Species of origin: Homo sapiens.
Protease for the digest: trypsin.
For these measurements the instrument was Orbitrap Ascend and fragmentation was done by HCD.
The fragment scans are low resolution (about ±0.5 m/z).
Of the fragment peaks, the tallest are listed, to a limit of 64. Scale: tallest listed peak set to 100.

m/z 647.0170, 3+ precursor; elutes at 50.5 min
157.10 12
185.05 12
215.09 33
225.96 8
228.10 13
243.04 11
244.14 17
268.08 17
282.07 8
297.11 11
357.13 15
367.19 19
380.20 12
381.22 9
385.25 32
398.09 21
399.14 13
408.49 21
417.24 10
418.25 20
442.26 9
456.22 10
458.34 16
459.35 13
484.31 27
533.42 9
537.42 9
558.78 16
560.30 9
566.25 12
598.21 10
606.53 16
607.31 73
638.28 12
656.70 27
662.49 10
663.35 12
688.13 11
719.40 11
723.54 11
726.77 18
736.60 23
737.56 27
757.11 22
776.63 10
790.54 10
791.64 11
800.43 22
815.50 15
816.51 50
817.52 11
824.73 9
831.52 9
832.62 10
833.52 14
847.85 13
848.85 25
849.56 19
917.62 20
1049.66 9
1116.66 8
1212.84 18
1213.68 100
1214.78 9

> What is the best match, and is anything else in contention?
IEPSTVVPAQTPWDK(+8.01)PR(+10.01) (confidence 99%)

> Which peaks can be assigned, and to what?
* 1213.68 = y10+
* 607.31 = y10++
* 816.51 = y6+
* 215.09 = a2+
* 757.11 = y13++
* 800.43 = y14++
* 917.62 = y7+
* 418.25 = y3+
* 558.78 = y9++
* 185.05 = y1+
* 817.52 = y6+ isotope
* 243.04 = b2+
* 719.40 = y5+
* 1214.78 = y10+ isotope
* 533.42 = y4+
* 282.07 = y2+
* 1116.66 = y9+

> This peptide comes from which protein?
Presequence protease, mitochondrial (PITRM1, Q5JRX3), residues 291 to 307.

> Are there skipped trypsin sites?
There are none.

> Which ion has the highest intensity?
m/z 1213.68 represents y10+, namely the last 10 residues (PAQTPWDKPR), charge 1+.